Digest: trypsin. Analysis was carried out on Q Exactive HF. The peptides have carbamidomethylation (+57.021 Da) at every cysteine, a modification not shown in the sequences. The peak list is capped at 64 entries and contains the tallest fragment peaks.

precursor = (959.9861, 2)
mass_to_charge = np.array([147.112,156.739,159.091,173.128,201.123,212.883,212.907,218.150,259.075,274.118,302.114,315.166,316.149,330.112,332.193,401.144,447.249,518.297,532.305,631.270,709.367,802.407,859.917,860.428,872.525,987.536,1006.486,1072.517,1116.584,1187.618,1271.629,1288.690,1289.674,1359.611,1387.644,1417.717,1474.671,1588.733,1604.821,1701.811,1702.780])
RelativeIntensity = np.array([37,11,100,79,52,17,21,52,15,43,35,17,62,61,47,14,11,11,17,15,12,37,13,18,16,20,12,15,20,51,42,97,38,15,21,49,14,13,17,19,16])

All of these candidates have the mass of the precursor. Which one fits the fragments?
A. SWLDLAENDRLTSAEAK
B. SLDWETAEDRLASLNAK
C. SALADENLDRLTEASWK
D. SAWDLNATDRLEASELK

Answer B: SLDWETAEDRLASLNAK. Compare the matched b and y ions: 6 for A, 18 for B, 1 for C and 1 for D.

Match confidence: 0.90
Explained peaks: y1 at 147.112 | immonium W at 159.091 | a2 at 173.128 | b2 at 201.123 | y2 at 218.150 | DW-CO internal at 274.118 | DW internal at 302.114 | y3-NH3 at 315.166 | b3 at 316.149 | y3 at 332.193 | y5 at 532.305 | b5 at 631.270 | y13^2+ at 709.367 | y14^2+ at 802.407 | y15^2+ at 859.917 | y8 at 872.525 | y10 at 1116.584 | y11 at 1187.618 | y12 at 1288.690 | b12 at 1387.644 | y13 at 1417.717 | b13 at 1474.671 | b15 at 1701.811